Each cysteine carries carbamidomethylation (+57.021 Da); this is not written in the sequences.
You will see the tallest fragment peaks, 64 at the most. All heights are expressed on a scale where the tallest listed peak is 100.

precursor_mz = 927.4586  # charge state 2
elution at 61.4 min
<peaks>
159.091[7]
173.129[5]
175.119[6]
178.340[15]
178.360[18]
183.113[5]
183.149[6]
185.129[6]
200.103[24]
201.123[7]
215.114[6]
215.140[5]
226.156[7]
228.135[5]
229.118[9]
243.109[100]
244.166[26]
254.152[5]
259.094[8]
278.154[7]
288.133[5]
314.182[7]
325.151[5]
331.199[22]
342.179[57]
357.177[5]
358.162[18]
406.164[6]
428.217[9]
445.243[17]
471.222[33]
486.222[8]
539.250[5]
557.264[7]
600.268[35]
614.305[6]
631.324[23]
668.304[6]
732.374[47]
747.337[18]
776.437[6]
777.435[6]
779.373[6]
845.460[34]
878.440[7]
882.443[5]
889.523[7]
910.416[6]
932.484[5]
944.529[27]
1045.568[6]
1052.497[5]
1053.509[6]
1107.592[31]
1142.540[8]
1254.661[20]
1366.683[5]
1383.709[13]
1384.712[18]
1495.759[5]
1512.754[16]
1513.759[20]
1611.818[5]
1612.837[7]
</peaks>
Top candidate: (carb)-AQVEEFYVITWNSPK [90%]
Calculated monoisotopic mass: 1852.8996 Da | Precursor error: +1.7 ppm | Cleavages seen: 12 of 14 | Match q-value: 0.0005 | Measured neutral mass: 1852.903 Da | Order not shown by the fragments: A1-Q2, P14-K15
Fragment assignments: 159.091 (immonium W), 201.123 (internal VE-CO), 215.114 (a2), 215.140 (internal IT), 226.156 (y2-H2O), 228.135 (internal QV), 229.118 (internal VE), 243.109 (b2), 244.166 (y2), 259.094 (internal EE), 314.182 (a3), 325.151 (b3-NH3), 331.199 (y3), 342.179 (b3), 357.177 (internal QVE), 358.162 (internal VEE), 406.164 (internal EEF), 428.217 (y4-NH3), 445.243 (y4), 471.222 (b4), 486.222 (internal QVEE), 600.268 (b5), 614.305 (y5-NH3), 631.324 (y5), 732.374 (y6), 747.337 (b6), 845.460 (y7), 944.529 (y8), 1107.592 (y9), 1254.661 (y10), 1366.683 (y11-NH3), 1383.709 (y11), 1384.712 (y11+i), 1512.754 (y12), 1513.759 (y12+i), 1611.818 (y13)

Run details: Species: Arabidopsis thaliana. The sample: material: whole seedlings; time: 11 days old. Digestion protease: trypsin. Tandem mass spectra were obtained on Orbitrap Fusion Lumos by means of HCD fragmentation.